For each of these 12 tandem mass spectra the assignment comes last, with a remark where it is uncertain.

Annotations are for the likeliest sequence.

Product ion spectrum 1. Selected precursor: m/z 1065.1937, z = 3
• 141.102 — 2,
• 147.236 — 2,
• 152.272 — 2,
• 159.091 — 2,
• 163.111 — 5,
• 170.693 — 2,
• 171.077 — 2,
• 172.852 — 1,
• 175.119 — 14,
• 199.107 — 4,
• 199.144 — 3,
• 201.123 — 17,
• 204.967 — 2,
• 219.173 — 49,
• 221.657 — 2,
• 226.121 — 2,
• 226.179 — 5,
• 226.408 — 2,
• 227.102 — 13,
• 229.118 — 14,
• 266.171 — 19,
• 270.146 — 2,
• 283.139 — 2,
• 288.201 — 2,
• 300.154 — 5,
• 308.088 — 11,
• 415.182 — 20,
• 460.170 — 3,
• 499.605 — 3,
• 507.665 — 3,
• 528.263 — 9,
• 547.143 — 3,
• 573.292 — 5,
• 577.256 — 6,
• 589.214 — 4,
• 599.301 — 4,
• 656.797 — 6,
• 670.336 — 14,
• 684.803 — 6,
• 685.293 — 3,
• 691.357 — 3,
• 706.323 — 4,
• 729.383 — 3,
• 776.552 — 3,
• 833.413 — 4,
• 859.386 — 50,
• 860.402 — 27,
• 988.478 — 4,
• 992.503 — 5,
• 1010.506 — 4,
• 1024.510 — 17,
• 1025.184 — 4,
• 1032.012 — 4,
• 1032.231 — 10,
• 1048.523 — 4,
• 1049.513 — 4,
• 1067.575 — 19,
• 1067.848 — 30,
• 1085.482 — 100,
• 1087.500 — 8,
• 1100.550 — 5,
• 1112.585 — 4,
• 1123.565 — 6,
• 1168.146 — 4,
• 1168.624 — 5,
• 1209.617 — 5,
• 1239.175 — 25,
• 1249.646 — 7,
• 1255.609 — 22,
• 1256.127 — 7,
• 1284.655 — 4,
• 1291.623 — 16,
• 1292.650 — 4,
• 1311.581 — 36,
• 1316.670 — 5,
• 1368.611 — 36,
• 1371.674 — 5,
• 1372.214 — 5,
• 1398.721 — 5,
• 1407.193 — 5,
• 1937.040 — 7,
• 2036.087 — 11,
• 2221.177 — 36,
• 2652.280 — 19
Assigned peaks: no ion series assigned
Likeliest peptide: unassigned

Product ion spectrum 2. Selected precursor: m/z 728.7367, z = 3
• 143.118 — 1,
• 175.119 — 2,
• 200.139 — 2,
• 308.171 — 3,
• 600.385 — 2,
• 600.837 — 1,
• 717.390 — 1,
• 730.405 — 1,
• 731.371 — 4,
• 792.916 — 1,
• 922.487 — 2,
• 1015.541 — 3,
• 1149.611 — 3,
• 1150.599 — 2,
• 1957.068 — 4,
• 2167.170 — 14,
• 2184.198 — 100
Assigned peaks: no ion series assigned
Likeliest peptide: unidentified

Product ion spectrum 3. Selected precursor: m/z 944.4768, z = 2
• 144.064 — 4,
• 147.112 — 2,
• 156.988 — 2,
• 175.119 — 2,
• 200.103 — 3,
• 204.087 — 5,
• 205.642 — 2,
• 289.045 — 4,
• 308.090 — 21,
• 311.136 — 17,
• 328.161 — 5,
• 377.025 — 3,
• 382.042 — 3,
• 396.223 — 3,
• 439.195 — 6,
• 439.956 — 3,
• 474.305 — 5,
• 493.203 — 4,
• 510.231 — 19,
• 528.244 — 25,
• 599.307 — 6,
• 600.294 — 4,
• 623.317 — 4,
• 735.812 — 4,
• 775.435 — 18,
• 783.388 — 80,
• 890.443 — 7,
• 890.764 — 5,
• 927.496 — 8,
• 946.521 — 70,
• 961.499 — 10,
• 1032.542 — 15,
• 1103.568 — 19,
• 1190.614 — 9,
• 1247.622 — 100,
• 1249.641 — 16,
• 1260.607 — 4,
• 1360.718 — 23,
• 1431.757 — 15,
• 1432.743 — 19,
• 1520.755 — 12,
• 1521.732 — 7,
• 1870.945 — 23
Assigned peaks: 147.112 y1; 474.305 y4; 775.435 y7; 890.443 y8; 961.499 y9; 1032.542 y10; 1103.568 y11; 1190.614 y12; 1247.622 y13; 1360.718 y14; 1431.757 y15; 528.244 b5; 311.136 b3-H2O; 439.195 b4-H2O; 510.231 b5-H2O; 623.317 b6-H2O; 200.103 AQ internal; 328.161 AQQ internal
Likeliest peptide: EAQQALGSAAADATEAK[Methyl]NK, 85%; else anything else, 15%
Mods: methylation on K17
Elemental formula: C77H130N24O31
Precursor mass error: +3.0 ppm
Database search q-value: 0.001

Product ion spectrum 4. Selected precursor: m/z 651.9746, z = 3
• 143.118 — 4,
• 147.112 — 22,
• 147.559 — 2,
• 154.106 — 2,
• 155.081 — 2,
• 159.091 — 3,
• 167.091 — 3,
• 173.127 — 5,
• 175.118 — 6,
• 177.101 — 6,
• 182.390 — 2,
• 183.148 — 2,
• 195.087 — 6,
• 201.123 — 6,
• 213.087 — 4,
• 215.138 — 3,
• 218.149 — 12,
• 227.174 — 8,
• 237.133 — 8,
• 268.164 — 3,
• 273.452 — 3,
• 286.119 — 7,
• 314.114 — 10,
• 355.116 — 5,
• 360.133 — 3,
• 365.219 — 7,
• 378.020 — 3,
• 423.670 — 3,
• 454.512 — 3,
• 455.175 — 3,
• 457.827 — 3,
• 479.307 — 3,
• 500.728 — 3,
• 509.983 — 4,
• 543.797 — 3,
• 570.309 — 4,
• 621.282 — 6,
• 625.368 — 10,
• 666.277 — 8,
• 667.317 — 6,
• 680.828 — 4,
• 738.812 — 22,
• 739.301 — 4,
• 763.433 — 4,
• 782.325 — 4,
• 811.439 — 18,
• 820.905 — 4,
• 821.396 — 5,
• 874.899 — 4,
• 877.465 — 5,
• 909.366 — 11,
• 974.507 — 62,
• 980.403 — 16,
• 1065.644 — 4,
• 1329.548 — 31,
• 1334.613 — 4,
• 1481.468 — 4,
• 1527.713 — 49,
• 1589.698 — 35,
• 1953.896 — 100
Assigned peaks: 147.112 y1; 218.149 y2; 365.219 y3; 625.368 y5; 877.465 y7; 974.507 y8; 667.317 y11²⁺; 1527.713 y13; 820.905 y14²⁺; 314.114 b3; 621.282 b6; 909.366 b8; 980.403 b9; 1329.548 b12; 738.812 b13²⁺; 1589.698 b14; 201.123 y2-NH3; 286.119 a3; 1953.896 p; 167.091 GH-CO internal; 195.087 GH internal; 213.087 PD internal; 227.174 IL internal; 355.116 GHC[Carbamidomethyl] internal; 360.133 C[Carbamidomethyl]QA internal
Likeliest peptide: C[Pyro-carbamidomethyl]GILGHC[Carbamidomethyl]QAPDHFLFAK, 70%; else anything else, 30%

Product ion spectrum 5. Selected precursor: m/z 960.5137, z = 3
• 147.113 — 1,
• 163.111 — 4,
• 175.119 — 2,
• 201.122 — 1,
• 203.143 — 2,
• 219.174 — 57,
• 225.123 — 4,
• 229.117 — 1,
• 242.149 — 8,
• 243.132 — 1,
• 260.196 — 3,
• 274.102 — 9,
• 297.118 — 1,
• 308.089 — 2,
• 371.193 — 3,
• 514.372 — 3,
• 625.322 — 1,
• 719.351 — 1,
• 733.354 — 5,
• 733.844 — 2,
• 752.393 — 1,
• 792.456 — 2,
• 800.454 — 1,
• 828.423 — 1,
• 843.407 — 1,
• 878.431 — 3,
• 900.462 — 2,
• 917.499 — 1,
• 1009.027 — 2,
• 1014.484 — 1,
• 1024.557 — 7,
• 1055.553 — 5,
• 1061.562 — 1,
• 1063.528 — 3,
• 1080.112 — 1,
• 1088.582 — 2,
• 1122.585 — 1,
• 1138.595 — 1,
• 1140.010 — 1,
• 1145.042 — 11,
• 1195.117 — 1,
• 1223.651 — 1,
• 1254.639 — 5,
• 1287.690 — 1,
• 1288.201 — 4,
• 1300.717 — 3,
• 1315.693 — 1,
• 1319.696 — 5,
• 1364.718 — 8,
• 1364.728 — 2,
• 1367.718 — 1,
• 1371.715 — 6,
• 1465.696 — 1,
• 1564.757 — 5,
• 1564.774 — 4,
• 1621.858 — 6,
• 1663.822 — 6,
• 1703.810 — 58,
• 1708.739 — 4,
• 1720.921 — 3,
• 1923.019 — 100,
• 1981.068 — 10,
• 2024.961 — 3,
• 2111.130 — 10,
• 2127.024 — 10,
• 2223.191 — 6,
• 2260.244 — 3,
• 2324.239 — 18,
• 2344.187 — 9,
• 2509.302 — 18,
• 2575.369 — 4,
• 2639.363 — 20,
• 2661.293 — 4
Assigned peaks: 175.119 y1; 514.372 y4; 792.456 y6; 1364.728 y11; 1621.858 y14; 1720.921 y15; 917.499 y16²⁺; 1981.068 y17; 1055.553 y18²⁺; 2223.191 y19; 2324.239 y20; 2509.302 y22; 1319.696 y23²⁺; 242.149 b2; 371.193 b3; 1061.562 y9-CH4SO; 625.322 y10-H2O²⁺; 1300.717 y11-CH4SO; 2260.244 y20-CH4SO; 1287.690 y23-CH4SO²⁺; 225.123 b2-NH3; 752.393 b7-H2O
Likeliest peptide: LQEGQTLEFLVASVPK[Methyl]AM[Oxidation]DYDLLLR, 60%; else LQEGQTLEFLVASVPKAM[Oxidation]D[Methyl]YDLLLR, 20%; else LQEGQTLEFLVASVP[Oxidation]K[Methyl]AMDYDLLLR, 10%; else anything else, 10%
The fragments leave the site open.

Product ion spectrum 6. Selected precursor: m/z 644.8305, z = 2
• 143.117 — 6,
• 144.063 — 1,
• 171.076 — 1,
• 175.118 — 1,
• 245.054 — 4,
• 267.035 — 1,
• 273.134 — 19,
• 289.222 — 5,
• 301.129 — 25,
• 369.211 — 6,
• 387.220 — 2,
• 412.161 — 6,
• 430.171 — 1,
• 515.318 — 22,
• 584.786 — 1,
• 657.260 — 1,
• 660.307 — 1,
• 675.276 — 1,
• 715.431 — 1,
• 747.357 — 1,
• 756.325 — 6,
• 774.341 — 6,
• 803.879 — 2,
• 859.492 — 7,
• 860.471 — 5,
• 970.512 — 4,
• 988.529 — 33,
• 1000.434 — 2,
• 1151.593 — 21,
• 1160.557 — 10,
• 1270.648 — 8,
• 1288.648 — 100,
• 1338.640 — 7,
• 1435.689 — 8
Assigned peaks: 289.222 y2; 515.318 y4; 715.431 y6; 859.492 y8; 988.529 y9; 1151.593 y10; 301.129 b2; 430.171 b3; 675.276 b6; 774.341 b7; 1000.434 b9; 143.117 y1-H2O; 970.512 y9-H2O; 412.161 b3-H2O; 657.260 b6-H2O; 756.325 b7-H2O; 273.134 a2; 1288.648 p
Likeliest peptide: HYEGSTVPEKK[Methyl], 60%; else HYEGSTVPEK[Methyl]K, 30%
The fragments leave the site open.

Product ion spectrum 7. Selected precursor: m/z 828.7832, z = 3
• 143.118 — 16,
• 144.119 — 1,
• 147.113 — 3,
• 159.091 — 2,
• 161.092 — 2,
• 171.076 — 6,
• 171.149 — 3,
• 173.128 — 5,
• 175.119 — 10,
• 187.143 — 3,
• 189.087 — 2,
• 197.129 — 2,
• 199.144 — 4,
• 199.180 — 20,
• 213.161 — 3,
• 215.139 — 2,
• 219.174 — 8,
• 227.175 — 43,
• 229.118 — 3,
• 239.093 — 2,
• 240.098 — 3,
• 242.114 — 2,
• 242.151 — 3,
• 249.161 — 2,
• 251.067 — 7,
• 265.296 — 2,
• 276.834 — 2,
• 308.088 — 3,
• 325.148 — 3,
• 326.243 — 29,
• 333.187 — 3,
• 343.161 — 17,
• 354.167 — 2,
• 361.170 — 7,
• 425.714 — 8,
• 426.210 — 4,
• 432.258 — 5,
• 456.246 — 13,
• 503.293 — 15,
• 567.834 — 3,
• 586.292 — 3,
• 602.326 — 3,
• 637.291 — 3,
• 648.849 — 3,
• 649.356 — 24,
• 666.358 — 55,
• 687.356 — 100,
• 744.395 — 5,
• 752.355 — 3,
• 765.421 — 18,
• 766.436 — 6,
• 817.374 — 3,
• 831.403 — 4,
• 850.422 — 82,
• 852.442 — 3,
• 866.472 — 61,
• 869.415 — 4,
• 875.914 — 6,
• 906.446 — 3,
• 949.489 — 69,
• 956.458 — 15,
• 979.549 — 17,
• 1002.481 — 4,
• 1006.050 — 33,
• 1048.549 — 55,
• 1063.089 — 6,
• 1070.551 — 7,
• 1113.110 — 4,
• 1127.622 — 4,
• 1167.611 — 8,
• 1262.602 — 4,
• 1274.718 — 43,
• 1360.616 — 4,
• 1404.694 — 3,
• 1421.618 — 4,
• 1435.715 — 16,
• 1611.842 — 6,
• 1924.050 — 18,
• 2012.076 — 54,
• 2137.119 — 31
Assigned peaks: 175.119 y1; 333.187 y3; 432.258 y4; 503.293 y5; 666.358 y6; 765.421 y7; 866.472 y8; 979.549 y9; 1611.842 y15; 1924.050 y18; 1006.050 y19²⁺; 1113.110 y21²⁺; 189.087 b2; 361.170 b4; 171.076 b2-H2O; 242.114 b3-H2O; 343.161 b4-H2O; 456.246 b5-H2O; 744.395 b15-H2O²⁺; 161.092 a2
Likeliest peptide: STATISGLK[Methyl]PGVDYTITVYAVTGR, 85%; else anything else, 15%
Mods: methylation on K9
Elemental formula: C111H182N28O36
Precursor mass error: +0.2 ppm
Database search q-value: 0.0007

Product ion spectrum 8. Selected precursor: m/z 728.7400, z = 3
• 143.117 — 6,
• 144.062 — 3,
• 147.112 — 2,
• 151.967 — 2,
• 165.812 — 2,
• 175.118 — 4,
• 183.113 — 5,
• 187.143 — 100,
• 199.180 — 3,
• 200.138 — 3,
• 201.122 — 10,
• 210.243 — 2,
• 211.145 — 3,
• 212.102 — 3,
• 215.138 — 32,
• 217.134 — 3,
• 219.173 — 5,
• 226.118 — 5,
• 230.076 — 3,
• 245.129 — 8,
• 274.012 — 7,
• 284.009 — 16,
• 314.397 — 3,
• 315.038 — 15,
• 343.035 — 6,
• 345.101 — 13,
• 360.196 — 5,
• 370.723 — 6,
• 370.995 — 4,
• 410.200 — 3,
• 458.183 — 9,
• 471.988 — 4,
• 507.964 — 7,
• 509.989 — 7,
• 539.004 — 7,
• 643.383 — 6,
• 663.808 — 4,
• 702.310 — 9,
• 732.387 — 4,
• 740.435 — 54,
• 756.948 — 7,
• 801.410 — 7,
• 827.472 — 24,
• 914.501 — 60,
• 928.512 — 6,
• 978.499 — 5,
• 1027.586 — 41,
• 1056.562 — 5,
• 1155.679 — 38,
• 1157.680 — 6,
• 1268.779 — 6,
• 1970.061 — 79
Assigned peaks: 175.118 y1; 360.196 y3; 643.383 y6; 740.435 y7; 370.723 y7²⁺; 827.472 y8; 914.501 y9; 1027.586 y10; 1155.679 y11; 756.948 y14²⁺; 1970.061 y18; 215.138 b2; 187.143 a2; 183.113 LS-H2O internal; 201.122 LS internal; 230.076 DN internal; 245.129 IM internal; 345.101 DND internal; 458.183 LDND internal
Likeliest peptide: TLDNDIMLIKLSSPAVINAR, 99%
Mods: none
Elemental formula: C95H166N26O30S
Precursor mass error: -0.1 ppm
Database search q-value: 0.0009

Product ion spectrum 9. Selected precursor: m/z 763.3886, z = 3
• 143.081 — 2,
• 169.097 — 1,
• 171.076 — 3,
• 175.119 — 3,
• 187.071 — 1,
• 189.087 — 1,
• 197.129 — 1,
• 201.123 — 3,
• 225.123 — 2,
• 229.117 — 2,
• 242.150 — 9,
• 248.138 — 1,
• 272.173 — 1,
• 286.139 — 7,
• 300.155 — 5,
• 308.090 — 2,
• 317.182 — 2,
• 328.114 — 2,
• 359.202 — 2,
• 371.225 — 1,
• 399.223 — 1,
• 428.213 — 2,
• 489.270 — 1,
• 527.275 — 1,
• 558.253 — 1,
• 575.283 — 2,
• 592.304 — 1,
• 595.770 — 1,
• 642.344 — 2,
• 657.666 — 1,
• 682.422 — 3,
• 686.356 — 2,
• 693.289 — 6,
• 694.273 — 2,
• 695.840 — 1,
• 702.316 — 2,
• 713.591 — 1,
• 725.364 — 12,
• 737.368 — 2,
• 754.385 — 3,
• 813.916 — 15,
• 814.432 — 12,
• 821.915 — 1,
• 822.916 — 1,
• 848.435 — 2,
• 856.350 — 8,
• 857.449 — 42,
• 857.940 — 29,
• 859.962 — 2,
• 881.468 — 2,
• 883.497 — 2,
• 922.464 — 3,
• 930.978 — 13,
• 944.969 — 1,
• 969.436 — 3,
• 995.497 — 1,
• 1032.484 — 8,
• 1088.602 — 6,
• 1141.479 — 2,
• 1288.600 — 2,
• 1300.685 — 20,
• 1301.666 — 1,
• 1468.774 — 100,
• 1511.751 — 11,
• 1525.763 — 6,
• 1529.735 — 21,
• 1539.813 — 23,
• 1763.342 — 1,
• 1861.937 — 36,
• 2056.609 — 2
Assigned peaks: 175.119 y1; 1088.602 y9; 1300.685 y11; 686.356 y12²⁺; 1468.774 y13; 1539.813 y14; 813.916 y15²⁺; 857.449 y16²⁺; 930.978 y17²⁺; 187.071 b2; 300.155 b3; 428.213 b4; 575.283 b5; 848.435 y16-H2O²⁺; 922.464 y17-NH3²⁺; 558.253 b5-NH3; 169.097 AP internal; 201.123 DL-CO internal; 229.117 DL internal; 242.150 LQ internal
Likeliest peptide: ADLQFSSAPAPDTLK[Methyl]E[Methyl]SQAQR, 75%; else anything else, 25%

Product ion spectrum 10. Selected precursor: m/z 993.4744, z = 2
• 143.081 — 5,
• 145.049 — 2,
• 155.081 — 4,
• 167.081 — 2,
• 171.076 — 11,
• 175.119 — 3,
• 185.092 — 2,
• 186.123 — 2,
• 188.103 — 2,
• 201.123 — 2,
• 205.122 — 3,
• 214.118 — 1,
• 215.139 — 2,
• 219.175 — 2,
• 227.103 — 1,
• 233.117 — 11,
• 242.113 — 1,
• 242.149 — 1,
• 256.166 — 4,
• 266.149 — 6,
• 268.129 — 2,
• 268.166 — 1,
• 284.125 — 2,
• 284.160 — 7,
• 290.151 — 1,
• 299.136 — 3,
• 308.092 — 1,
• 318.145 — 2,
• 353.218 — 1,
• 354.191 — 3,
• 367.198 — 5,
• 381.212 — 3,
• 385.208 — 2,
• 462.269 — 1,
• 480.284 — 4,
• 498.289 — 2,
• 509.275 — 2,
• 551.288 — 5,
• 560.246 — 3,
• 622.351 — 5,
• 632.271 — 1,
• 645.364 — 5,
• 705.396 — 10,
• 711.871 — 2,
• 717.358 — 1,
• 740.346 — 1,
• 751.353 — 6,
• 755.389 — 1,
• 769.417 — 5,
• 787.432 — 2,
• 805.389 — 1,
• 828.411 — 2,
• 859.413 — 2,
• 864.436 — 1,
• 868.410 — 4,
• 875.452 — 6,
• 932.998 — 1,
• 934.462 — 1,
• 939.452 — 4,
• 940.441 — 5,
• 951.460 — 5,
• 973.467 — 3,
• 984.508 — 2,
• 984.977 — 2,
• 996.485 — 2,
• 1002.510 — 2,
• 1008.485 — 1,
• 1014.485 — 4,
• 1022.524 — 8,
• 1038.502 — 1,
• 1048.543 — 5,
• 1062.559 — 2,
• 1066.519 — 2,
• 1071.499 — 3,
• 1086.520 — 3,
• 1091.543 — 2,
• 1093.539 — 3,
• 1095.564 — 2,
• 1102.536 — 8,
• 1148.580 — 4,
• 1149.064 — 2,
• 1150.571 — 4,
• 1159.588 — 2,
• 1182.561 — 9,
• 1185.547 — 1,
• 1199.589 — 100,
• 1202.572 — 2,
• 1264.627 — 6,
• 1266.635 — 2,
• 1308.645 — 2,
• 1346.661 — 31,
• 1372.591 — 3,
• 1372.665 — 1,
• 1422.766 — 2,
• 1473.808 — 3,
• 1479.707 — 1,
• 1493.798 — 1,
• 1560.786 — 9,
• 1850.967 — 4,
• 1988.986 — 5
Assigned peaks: 175.119 y1; 290.151 y2; 509.275 b5; 622.351 b6; 769.417 b7; 1479.707 b12; 740.346 b12²⁺
Likeliest peptide: KPEPGLFC[Carbamidomethyl]C[Carbamidomethyl]ARYSKDR picked at isotope +2, 35%; else anything else, 65%

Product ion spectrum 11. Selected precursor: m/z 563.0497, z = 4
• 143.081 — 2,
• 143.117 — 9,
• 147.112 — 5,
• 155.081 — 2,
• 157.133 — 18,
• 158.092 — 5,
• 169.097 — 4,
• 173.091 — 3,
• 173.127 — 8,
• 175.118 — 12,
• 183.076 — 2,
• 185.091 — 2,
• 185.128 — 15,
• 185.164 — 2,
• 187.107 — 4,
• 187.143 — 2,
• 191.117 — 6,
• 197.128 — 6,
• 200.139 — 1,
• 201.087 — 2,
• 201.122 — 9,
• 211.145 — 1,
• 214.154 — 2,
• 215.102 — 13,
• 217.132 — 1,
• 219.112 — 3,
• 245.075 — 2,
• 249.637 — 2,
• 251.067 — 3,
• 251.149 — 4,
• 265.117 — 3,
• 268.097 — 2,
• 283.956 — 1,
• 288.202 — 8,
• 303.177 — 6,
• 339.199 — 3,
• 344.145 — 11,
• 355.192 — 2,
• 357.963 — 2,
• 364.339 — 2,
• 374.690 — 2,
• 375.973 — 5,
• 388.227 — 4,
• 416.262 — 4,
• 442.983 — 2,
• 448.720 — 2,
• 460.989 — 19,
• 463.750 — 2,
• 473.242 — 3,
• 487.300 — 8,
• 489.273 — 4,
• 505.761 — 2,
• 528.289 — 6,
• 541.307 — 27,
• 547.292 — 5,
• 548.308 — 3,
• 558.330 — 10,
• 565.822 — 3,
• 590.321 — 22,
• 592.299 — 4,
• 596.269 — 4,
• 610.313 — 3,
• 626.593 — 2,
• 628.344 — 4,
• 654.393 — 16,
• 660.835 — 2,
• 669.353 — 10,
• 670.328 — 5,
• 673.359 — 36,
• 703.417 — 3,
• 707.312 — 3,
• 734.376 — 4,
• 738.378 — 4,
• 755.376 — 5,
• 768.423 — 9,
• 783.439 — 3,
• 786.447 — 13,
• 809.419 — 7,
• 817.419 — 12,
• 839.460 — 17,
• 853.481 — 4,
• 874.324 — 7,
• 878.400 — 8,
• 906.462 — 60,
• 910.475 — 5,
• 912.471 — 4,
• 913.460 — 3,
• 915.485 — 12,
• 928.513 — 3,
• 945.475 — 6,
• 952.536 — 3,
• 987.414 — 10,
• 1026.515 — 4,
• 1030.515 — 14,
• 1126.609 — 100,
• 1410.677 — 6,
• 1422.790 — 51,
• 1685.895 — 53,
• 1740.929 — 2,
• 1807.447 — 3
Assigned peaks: 147.112 y1; 541.307 y5; 654.393 y6; 783.439 y7; 912.471 y8; 1026.515 y9; 734.376 y14²⁺; 185.128 b2; 853.481 b9; 952.536 b10; 669.353 b14²⁺; 809.419 y16-H2O²⁺; 660.835 b14-NH3²⁺; 157.133 a2
Likeliest peptide: LASEAK[Methyl]PAAVAAENEEIGSHIK, 15%; else LASEAKPAAVAAE[Methyl]NEEIGSHIK, 15%; else LASE[Methyl]AKPAAVAAENEEIGSHIK, 5%; else anything else, 65%
The fragments leave the site open.

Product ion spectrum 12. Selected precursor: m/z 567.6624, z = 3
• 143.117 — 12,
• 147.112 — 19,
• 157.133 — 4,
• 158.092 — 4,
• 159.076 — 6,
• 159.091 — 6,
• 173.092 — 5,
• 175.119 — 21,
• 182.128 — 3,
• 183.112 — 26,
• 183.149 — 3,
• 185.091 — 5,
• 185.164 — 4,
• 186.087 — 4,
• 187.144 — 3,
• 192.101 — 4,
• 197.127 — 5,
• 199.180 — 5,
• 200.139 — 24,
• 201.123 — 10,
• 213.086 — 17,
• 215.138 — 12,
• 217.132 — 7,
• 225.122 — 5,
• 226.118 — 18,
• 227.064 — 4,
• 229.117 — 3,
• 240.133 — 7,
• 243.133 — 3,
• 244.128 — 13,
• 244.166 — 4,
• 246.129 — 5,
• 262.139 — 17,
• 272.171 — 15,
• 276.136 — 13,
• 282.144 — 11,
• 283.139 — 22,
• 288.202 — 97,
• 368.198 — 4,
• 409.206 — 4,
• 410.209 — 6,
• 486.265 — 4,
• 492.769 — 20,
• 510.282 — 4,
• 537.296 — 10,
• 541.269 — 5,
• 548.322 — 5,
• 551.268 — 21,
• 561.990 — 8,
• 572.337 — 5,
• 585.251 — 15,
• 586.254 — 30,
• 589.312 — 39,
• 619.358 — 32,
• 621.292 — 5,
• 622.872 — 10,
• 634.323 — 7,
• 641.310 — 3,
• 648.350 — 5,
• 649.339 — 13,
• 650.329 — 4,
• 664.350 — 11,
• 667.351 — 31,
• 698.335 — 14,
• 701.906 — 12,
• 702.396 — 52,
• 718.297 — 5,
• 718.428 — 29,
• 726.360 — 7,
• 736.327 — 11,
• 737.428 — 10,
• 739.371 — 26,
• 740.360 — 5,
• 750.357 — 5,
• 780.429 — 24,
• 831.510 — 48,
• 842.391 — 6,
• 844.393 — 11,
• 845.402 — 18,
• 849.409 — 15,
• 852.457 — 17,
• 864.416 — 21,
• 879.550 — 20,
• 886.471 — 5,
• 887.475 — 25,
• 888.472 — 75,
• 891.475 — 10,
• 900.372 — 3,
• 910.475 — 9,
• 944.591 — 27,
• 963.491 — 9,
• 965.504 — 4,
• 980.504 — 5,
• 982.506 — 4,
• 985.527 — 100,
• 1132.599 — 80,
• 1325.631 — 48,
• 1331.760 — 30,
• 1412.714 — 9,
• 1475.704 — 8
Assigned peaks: 147.112 y1; 548.322 y4; 619.358 y5; 718.428 y6; 831.510 y7; 944.591 y8; 622.872 y11²⁺; 1331.760 y12; 701.906 y13²⁺; 737.428 y14²⁺; 282.144 b3-NH3; 541.269 b6-NH3; 739.371 b8-H2O; 740.360 b8-NH3; 852.457 b9-H2O; 200.139 a2; 561.990 p-NH3³⁺
Likeliest peptide: QVAASTAQLLVAC[Propionamide]KVK, 65%; else anything else, 35%

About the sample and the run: The biological source of the sample is Homo sapiens. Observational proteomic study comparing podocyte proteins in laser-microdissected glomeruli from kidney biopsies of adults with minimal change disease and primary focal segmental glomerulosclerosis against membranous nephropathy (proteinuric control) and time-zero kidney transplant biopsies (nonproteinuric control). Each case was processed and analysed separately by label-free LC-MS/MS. FFPE kidney sections on PEN slides, deparaffinized; glomeruli laser-microdissected; proteins extracted by heating at 98°C in Tris/zwittergent, reduced with TCEP, alkylated with iodoacetamide, digested with trypsin/LysC; label-free LC-MS/MS on Q Exactive. Digested with trypsin. The instrument was Q Exactive.